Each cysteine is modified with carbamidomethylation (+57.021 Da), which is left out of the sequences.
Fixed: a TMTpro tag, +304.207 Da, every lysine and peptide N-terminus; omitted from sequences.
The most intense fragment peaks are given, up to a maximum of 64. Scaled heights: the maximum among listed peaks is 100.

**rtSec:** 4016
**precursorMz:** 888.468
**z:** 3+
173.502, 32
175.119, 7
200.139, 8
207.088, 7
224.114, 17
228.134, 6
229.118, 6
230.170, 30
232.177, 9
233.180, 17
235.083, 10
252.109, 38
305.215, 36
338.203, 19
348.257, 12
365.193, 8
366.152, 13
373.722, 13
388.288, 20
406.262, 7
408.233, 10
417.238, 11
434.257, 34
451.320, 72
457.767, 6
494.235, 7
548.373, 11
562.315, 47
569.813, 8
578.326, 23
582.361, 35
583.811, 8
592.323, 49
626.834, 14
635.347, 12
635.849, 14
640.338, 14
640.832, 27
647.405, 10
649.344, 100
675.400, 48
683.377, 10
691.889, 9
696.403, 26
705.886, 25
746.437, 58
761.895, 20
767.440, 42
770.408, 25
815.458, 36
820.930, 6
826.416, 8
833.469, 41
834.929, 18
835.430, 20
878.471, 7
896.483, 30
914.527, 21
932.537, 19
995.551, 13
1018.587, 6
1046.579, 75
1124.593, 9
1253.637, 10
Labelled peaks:
200.139	internal-NI-CO
224.114	internal-NH-CO
228.134	internal-NI
229.118	internal-EV
252.109	internal-NH
305.215	cleaved tag
365.193	internal-HNI
366.152	internal-NHN
406.262	a1
434.257	b1
451.320	y1
494.235	internal-HNIE
562.315	b2
582.361	y2
583.811	b8-NH3^2
592.323	b8^2
640.338	b9-H2O^2
640.832	b9-NH3^2
647.405	a3
649.344	b9^2
675.400	b3
696.403	y3
705.886	b10^2
746.437	b4
761.895	b11-NH3^2
767.440	y4
770.408	b11^2
815.458	b5-H2O
826.416	b12-NH3^2
833.469	b5
834.929	b12^2
835.430	b12^2 13C
878.471	y5-H2O
896.483	y5
914.527	b6-H2O
932.537	b6
995.551	y6
1018.587	a7
1046.579	b7
1124.593	y7
1253.637	y8
Best candidate: EQLASVNHNIEEVEANMK (very strong, 99%)
PTMs: only the fixed ones
Molecular formula: C101[13C]14H189N27[15N]4O38S
Monoisotopic mass: 2662.3882 Da
Matched intensity: 78%
Cleavages seen: 17 of 17
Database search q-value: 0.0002
Residues the ladder does not order: none

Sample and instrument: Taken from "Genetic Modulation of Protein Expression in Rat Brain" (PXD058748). Taxonomy: Rattus norvegicus. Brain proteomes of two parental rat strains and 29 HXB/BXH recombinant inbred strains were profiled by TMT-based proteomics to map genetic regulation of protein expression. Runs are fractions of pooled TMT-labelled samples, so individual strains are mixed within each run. Cleavage enzyme: trypsin. Run on Orbitrap Fusion, fragmented with HCD.